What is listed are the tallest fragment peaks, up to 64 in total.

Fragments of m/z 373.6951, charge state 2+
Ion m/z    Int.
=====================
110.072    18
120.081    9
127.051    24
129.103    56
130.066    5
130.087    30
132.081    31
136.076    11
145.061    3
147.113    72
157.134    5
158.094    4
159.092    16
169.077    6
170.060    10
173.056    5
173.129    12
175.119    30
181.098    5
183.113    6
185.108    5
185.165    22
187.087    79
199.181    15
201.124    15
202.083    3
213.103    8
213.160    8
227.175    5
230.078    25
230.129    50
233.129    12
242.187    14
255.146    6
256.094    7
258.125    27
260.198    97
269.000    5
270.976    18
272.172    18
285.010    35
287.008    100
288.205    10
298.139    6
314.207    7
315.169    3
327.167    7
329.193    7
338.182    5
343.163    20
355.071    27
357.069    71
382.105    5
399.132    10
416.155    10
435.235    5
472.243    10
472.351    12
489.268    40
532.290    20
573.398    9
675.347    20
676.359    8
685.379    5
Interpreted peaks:
m/z 147.113: y1
m/z 260.198: y2
m/z 489.268: y4
m/z 675.347: y5
m/z 258.125: b2
m/z 129.103: y1-H2O
m/z 130.087: y1-NH3
m/z 242.187: y2-H2O
m/z 472.243: y4-NH3
m/z 230.129: a2
m/z 343.163: int(NDI)
m/z 416.155: int(WND)
m/z 159.092: imm(W)
ID: AWNDIK
P(correct): 0.95
Formula: C34H51N9O10
Calculated monoisotopic mass: 745.3759 Da
Bonds covered: 4 of 5
Taxon: Homo sapiens
Measured neutral mass: 745.376 Da
Residues the ladder does not order: N3-D4

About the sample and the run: Source species: Homo sapiens. Digestion of the proteins employed trypsin. Fragmentation used: HCD.